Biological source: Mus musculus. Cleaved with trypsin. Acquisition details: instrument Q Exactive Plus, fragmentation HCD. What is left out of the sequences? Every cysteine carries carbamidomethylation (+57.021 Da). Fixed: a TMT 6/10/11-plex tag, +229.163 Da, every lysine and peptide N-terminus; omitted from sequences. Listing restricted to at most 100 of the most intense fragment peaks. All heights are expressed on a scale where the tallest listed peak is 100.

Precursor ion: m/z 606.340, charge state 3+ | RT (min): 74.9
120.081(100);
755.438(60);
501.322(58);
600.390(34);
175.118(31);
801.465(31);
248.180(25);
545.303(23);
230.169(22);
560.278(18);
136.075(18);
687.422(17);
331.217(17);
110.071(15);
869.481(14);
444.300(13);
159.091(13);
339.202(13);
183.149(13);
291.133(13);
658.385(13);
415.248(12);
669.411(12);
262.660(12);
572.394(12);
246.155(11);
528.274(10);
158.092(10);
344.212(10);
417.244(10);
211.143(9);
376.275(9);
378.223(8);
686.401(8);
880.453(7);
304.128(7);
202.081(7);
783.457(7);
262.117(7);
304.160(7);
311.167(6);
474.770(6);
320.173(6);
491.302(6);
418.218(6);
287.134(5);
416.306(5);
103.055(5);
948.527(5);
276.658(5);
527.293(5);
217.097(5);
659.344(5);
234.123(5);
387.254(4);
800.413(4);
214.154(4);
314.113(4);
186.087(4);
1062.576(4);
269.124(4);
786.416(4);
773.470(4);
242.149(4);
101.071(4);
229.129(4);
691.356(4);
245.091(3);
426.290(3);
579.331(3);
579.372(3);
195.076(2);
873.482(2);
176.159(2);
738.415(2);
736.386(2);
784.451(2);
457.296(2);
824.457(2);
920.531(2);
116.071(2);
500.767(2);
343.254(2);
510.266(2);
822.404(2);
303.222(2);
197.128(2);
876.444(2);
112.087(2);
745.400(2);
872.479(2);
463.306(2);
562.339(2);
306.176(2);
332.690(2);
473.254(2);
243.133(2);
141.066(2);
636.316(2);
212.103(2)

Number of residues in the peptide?
14 amino acid residues.

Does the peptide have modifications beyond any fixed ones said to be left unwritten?
Modifications to report: none.

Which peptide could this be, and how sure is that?
TIGVSNFNPLQIER (prob. 99%)

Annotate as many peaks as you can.
175.118 → y1
304.160 → y2
417.244 → y3
545.303 → y4
658.385 → y5
755.438 → y6
378.223 → y6^2
869.481 → y7
331.217 → b1
444.300 → b2
501.322 → b3
600.390 → b4
687.422 → b5
801.465 → b6
948.527 → b7
1062.576 → b8
158.092 → y1-17
287.134 → y2-17
527.293 → y4-18
528.274 → y4-17
738.415 → y6-17
426.290 → b2-18
669.411 → b5-18
783.457 → b6-18
303.222 → a1
416.306 → a2
572.394 → a4
773.470 → a6
920.531 → a7
183.149 → internal PL-28
202.081 → internal SN
211.143 → internal PL
212.103 → internal NP
214.154 → internal LQ-28
234.123 → internal NF-28
242.149 → internal LQ
243.133 → internal IE
262.117 → internal NF
339.202 → internal PLQ
101.071 → immonium Q
112.087 → immonium R-17
120.081 → immonium F
230.169 → tag ion

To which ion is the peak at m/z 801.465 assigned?
The peak at m/z 801.465 comes from b6, that is, the first 6 residues (TIGVSN), charge 1+.